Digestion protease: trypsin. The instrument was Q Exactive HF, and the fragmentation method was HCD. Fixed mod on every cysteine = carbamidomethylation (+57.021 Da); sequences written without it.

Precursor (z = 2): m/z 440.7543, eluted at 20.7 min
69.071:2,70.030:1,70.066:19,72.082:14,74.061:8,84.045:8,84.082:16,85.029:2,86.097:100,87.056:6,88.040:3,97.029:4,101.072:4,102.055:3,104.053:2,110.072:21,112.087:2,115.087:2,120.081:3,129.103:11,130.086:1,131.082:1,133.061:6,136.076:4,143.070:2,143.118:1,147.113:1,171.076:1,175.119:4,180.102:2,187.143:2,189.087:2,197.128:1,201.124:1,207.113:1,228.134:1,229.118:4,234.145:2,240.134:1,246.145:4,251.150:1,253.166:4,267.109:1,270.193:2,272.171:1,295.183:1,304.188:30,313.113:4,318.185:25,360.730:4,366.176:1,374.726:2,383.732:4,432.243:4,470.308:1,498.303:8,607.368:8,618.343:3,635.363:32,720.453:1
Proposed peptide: LRVEHIN
Probability correct: 70%
Other possibilities: IRVEHLN (prob. 10%); something unlisted (prob. 20%)
These differ only by I and L, which have the same mass.
Neutral mass: 879.494 Da
Peak identities (first sequence): 133.061: y1, 246.145: y2, 270.193: b2, 498.303: b4, 635.363: b5, 318.185: b5²⁺, 374.726: b6²⁺, 228.134: y2-H2O, 229.118: y2-NH3, 366.176: y3-NH3, 253.166: b2-NH3, 470.308: a4, 607.368: a5, 432.243: precursor-NH3²⁺, 251.150: internal-HI, 267.109: internal-EH, 72.082: immonium V, 84.045: immonium E-H2O, 86.097: immonium L/I, 87.056: immonium N, 102.055: immonium E, 110.072: immonium H, 112.087: immonium R-NH3